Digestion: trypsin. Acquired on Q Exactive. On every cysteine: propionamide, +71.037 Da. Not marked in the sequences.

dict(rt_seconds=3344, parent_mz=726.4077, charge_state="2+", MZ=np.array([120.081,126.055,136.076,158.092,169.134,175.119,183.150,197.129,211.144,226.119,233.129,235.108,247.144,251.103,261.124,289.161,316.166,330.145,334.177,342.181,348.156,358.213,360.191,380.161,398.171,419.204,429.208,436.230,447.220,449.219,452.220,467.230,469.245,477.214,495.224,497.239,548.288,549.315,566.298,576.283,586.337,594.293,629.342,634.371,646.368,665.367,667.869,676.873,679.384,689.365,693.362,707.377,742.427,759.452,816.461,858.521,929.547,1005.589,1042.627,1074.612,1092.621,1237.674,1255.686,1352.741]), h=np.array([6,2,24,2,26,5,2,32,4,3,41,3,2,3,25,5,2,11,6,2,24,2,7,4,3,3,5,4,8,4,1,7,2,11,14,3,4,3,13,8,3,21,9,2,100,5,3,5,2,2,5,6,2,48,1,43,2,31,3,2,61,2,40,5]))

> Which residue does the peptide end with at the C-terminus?
Arginine (R)

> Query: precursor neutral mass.
Using (m/z − 1.00728) × 2, the mass is 1450.801 Da.

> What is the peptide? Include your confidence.
VPYSFVIPLFGGR [confident, 99%]

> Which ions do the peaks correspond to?
120.081	immonium F
136.076	immonium Y
158.092	y1-NH3
169.134	a2
175.119	y1
183.150	internal IP-CO
197.129	b2
211.144	internal IP
233.129	internal PY-CO
235.108	internal SF
247.144	internal FV
251.103	internal YS
261.124	internal PY
289.161	y3
316.166	internal SFV-H2O
330.145	internal PYS-H2O
334.177	internal SFV
342.181	b3-H2O
348.156	internal PYS
358.213	internal PLF
360.191	b3
380.161	internal YSF-H2O
398.171	internal YSF
419.204	y4-NH3
436.230	y4
447.220	b4
495.224	internal PYSF
497.239	internal YSFV
549.315	y5
566.298	a5
576.283	b5-H2O
594.293	b5
629.342	y6-NH3
646.368	y6
665.367	a6
667.869	y12-H2O++
676.873	y12++
693.362	b6
707.377	internal PYSFVI
742.427	y7-NH3
759.452	y7
858.521	y8
1005.589	y9
1074.612	y10-H2O
1092.621	y10
1237.674	y11-H2O
1255.686	y11
1352.741	y12

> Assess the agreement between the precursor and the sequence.
A theoretical m/z of 726.4059 puts the error at +2.5 ppm.

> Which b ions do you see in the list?
b2, b3, b4, b5 and b6.

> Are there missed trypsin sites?
Count: 0.

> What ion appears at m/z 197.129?
That's b2 at m/z 197.129, in other words the first 2 residues (VP), charge 1+.